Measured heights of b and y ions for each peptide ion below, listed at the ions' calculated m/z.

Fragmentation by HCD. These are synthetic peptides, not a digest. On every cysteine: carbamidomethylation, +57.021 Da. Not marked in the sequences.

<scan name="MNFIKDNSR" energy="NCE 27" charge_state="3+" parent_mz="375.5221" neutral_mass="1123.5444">
<peaks>
  <Peak peak_mz="175.119" ab="21" ion="y1"/>
  <Peak peak_mz="246.091" ab="13" ion="b2"/>
  <Peak peak_mz="262.151" ab="7" ion="y2"/>
  <Peak peak_mz="310.162" ab="31" ion="y5++"/>
  <Peak peak_mz="366.704" ab="28" ion="y6++"/>
  <Peak peak_mz="376.194" ab="55" ion="y3"/>
  <Peak peak_mz="393.159" ab="2" ion="b3"/>
  <Peak peak_mz="440.238" ab="37" ion="y7++"/>
  <Peak peak_mz="491.221" ab="58" ion="y4"/>
  <Peak peak_mz="497.259" ab="51" ion="y8++"/>
  <Peak peak_mz="619.316" ab="100" ion="y5"/>
  <Peak peak_mz="732.400" ab="37" ion="y6"/>
  <Peak peak_mz="863.408" ab="1" ion="b7"/>
  <Peak peak_mz="879.468" ab="1" ion="y7"/>
</peaks>
</scan>

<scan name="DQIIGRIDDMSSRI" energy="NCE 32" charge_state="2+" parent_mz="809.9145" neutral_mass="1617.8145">
<peaks>
  <Peak peak_mz="244.093" ab="48" ion="b2"/>
  <Peak peak_mz="357.177" ab="23" ion="b3"/>
  <Peak peak_mz="375.235" ab="2" ion="y3"/>
  <Peak peak_mz="462.267" ab="2" ion="y4"/>
  <Peak peak_mz="470.261" ab="2" ion="b4"/>
  <Peak peak_mz="575.288" ab="5" ion="y10++"/>
  <Peak peak_mz="593.308" ab="57" ion="y5"/>
  <Peak peak_mz="631.830" ab="2" ion="y11++"/>
  <Peak peak_mz="683.383" ab="5" ion="b6"/>
  <Peak peak_mz="688.372" ab="5" ion="y12++"/>
  <Peak peak_mz="708.334" ab="23" ion="y6"/>
  <Peak peak_mz="744.367" ab="23" ion="b13++"/>
  <Peak peak_mz="752.401" ab="100" ion="y13++"/>
  <Peak peak_mz="796.468" ab="7" ion="b7"/>
  <Peak peak_mz="823.361" ab="7" ion="y7"/>
  <Peak peak_mz="911.495" ab="27" ion="b8"/>
  <Peak peak_mz="936.445" ab="7" ion="y8"/>
  <Peak peak_mz="1026.521" ab="41" ion="b9"/>
  <Peak peak_mz="1157.562" ab="5" ion="b10"/>
</peaks>
</scan>

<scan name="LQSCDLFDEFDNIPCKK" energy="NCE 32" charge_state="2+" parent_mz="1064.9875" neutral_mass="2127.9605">
<peaks>
  <Peak peak_mz="147.113" ab="2" ion="y1"/>
  <Peak peak_mz="242.150" ab="22" ion="b2"/>
  <Peak peak_mz="275.208" ab="8" ion="y2"/>
  <Peak peak_mz="329.182" ab="5" ion="b3"/>
  <Peak peak_mz="435.238" ab="6" ion="y3"/>
  <Peak peak_mz="532.291" ab="100" ion="y4"/>
  <Peak peak_mz="604.240" ab="7" ion="b5"/>
  <Peak peak_mz="645.375" ab="7" ion="y5"/>
  <Peak peak_mz="717.324" ab="3" ion="b6"/>
  <Peak peak_mz="759.418" ab="11" ion="y6"/>
  <Peak peak_mz="864.392" ab="2" ion="b7"/>
  <Peak peak_mz="874.445" ab="7" ion="y7"/>
  <Peak peak_mz="900.900" ab="2" ion="y14++"/>
  <Peak peak_mz="944.416" ab="7" ion="y15++"/>
  <Peak peak_mz="979.419" ab="3" ion="b8"/>
  <Peak peak_mz="1021.514" ab="8" ion="y8"/>
  <Peak peak_mz="1108.462" ab="1" ion="b9"/>
  <Peak peak_mz="1150.556" ab="8" ion="y9"/>
  <Peak peak_mz="1265.583" ab="13" ion="y10"/>
  <Peak peak_mz="1412.651" ab="9" ion="y11"/>
  <Peak peak_mz="1484.600" ab="1" ion="b12"/>
  <Peak peak_mz="1525.736" ab="3" ion="y12"/>
</peaks>
</scan>

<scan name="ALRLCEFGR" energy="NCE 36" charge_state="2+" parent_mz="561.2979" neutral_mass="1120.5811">
<peaks>
  <Peak peak_mz="175.119" ab="50" ion="y1"/>
  <Peak peak_mz="185.128" ab="31" ion="b2"/>
  <Peak peak_mz="232.140" ab="11" ion="y2"/>
  <Peak peak_mz="307.676" ab="3" ion="b5++"/>
  <Peak peak_mz="341.230" ab="30" ion="b3"/>
  <Peak peak_mz="372.197" ab="5" ion="b6++"/>
  <Peak peak_mz="379.209" ab="63" ion="y3"/>
  <Peak peak_mz="454.314" ab="7" ion="b4"/>
  <Peak peak_mz="469.237" ab="12" ion="y7++"/>
  <Peak peak_mz="474.242" ab="3" ion="b8++"/>
  <Peak peak_mz="508.251" ab="20" ion="y4"/>
  <Peak peak_mz="525.779" ab="5" ion="y8++"/>
  <Peak peak_mz="614.344" ab="16" ion="b5"/>
  <Peak peak_mz="668.282" ab="68" ion="y5"/>
  <Peak peak_mz="743.387" ab="77" ion="b6"/>
  <Peak peak_mz="781.366" ab="100" ion="y6"/>
  <Peak peak_mz="890.455" ab="21" ion="b7"/>
  <Peak peak_mz="947.477" ab="26" ion="b8"/>
</peaks>
</scan>

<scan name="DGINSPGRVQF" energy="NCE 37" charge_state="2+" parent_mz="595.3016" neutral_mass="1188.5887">
<peaks>
  <Peak peak_mz="166.086" ab="12" ion="y1"/>
  <Peak peak_mz="173.056" ab="8" ion="b2"/>
  <Peak peak_mz="286.140" ab="14" ion="b3"/>
  <Peak peak_mz="352.198" ab="15" ion="y6++"/>
  <Peak peak_mz="400.183" ab="3" ion="b4"/>
  <Peak peak_mz="487.215" ab="4" ion="b5"/>
  <Peak peak_mz="549.314" ab="2" ion="y4"/>
  <Peak peak_mz="606.336" ab="10" ion="y5"/>
  <Peak peak_mz="703.389" ab="100" ion="y6"/>
  <Peak peak_mz="790.421" ab="41" ion="y7"/>
  <Peak peak_mz="797.390" ab="5" ion="b8"/>
  <Peak peak_mz="896.458" ab="1" ion="b9"/>
  <Peak peak_mz="904.464" ab="60" ion="y8"/>
  <Peak peak_mz="1024.517" ab="1" ion="b10"/>
</peaks>
</scan>

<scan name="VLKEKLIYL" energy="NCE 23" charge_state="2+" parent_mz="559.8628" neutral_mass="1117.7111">
<peaks>
  <Peak peak_mz="132.102" ab="16" ion="y1"/>
  <Peak peak_mz="213.160" ab="43" ion="b2"/>
  <Peak peak_mz="295.165" ab="95" ion="y2"/>
  <Peak peak_mz="341.255" ab="5" ion="b3"/>
  <Peak peak_mz="408.249" ab="4" ion="y3"/>
  <Peak peak_mz="412.784" ab="5" ion="b7++"/>
  <Peak peak_mz="453.787" ab="100" ion="y7++"/>
  <Peak peak_mz="470.297" ab="22" ion="b4"/>
  <Peak peak_mz="494.315" ab="89" ion="b8++"/>
  <Peak peak_mz="510.329" ab="43" ion="y8++"/>
  <Peak peak_mz="521.333" ab="3" ion="y4"/>
  <Peak peak_mz="598.392" ab="9" ion="b5"/>
  <Peak peak_mz="649.428" ab="7" ion="y5"/>
  <Peak peak_mz="711.476" ab="14" ion="b6"/>
  <Peak peak_mz="778.471" ab="33" ion="y6"/>
  <Peak peak_mz="824.560" ab="78" ion="b7"/>
  <Peak peak_mz="906.566" ab="81" ion="y7"/>
  <Peak peak_mz="987.624" ab="16" ion="b8"/>
  <Peak peak_mz="1019.650" ab="6" ion="y8"/>
</peaks>
</scan>